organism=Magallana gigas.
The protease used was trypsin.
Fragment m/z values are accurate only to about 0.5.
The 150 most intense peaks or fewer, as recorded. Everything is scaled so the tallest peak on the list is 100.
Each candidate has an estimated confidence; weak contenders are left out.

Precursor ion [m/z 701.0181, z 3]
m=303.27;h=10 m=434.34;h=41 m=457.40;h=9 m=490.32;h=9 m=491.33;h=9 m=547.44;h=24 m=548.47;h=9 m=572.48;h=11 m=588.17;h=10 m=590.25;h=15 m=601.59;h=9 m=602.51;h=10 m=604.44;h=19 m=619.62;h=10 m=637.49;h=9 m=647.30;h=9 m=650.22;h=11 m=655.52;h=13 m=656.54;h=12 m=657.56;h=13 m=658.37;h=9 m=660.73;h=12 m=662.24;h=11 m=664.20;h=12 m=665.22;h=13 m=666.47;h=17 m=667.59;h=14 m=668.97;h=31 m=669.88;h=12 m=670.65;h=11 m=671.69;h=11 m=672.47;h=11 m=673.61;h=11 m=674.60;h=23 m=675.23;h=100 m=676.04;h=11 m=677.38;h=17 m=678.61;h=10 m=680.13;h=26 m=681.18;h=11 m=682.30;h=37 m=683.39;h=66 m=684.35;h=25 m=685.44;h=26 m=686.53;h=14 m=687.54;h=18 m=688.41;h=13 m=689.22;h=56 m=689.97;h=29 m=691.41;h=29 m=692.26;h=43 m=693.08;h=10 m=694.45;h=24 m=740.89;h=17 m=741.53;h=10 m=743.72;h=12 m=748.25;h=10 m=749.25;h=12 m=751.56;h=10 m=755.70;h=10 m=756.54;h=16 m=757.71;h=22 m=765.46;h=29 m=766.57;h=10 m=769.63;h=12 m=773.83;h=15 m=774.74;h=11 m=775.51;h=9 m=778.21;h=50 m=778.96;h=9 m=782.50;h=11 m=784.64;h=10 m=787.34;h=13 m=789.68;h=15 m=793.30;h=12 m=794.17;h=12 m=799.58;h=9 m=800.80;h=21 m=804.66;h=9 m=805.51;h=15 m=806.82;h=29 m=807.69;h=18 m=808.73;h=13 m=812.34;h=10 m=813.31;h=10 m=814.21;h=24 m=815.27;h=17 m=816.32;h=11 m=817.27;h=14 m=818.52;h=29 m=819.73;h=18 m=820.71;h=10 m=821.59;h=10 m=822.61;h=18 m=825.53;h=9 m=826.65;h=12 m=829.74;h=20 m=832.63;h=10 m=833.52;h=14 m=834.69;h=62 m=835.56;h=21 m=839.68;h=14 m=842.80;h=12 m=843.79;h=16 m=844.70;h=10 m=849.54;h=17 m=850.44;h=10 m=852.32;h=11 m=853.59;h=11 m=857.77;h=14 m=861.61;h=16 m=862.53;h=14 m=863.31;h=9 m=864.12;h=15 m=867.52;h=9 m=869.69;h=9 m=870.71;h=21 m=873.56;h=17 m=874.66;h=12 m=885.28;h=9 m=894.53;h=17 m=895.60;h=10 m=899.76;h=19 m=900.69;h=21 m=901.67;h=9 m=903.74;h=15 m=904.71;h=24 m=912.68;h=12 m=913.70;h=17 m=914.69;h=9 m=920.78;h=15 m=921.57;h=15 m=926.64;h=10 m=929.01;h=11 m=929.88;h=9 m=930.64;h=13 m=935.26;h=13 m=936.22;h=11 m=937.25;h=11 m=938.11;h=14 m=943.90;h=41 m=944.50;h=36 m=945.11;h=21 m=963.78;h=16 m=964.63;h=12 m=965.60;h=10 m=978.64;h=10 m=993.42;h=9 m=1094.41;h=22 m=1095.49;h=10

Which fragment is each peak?
y2 +QR at 303.27, y3 +M at 434.34, y4 +L at 547.44, y5 +F at 694.45, y6 +A at 765.46, y7 +E at 894.53, y12++ at 756.54, y14++ +ID at 870.71, y15++ +F at 943.90, b7 at 818.52, b11++ at 668.97, b13++ +AF at 778.21, b14++ +L at 834.69, b4-H2O at 457.40, y4 iso1 at 548.47, y6 iso1 at 766.57, y7 iso1 at 895.60

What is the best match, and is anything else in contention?
  TLFIDDLM[Oxidation]ELEAFLMQR | confident